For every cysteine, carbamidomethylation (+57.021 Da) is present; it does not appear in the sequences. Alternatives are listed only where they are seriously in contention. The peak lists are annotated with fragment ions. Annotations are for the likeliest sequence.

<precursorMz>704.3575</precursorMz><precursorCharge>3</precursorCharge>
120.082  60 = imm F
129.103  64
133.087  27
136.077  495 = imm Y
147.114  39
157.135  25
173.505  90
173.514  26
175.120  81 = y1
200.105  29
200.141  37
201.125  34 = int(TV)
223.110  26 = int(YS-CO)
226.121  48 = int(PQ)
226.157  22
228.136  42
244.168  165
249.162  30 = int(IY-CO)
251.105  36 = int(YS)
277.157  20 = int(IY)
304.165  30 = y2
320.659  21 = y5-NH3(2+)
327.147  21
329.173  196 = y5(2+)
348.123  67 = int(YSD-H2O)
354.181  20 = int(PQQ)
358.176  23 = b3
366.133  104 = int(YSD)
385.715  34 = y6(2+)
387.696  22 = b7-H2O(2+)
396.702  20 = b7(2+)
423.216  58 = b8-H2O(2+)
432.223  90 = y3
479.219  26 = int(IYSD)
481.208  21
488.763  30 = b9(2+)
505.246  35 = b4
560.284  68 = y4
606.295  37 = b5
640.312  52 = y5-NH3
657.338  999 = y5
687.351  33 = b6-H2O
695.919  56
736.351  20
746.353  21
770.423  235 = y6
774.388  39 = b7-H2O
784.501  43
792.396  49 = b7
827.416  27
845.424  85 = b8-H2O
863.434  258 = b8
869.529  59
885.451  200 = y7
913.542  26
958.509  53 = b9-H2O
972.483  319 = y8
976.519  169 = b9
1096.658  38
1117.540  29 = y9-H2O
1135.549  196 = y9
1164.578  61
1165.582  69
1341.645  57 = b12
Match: NDKFTVSAIYSDLPQQER, near certain
Modified residues: none
Elemental formula: C92H143N25O32
Calculated mass: 2110.0331 Da
Explained intensity: 81%
Bonds covered: 14 of 17
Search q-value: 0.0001
Organism: Saccharomyces cerevisiae
Precursor neutral mass: 2110.051 Da
Stretches of unproven order: N1-K3, V6-S7

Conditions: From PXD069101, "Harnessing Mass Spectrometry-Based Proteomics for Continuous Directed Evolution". The sample comes from Saccharomyces cerevisiae. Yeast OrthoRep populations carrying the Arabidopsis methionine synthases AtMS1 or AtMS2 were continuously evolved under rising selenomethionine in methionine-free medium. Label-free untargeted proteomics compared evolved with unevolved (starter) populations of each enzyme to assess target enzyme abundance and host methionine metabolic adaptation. Sample conditions: method: nano C18 LC, Orbitrap Fusion DDA, label-free. Digestion protease: trypsin. Spectra were acquired by HCD fragmentation.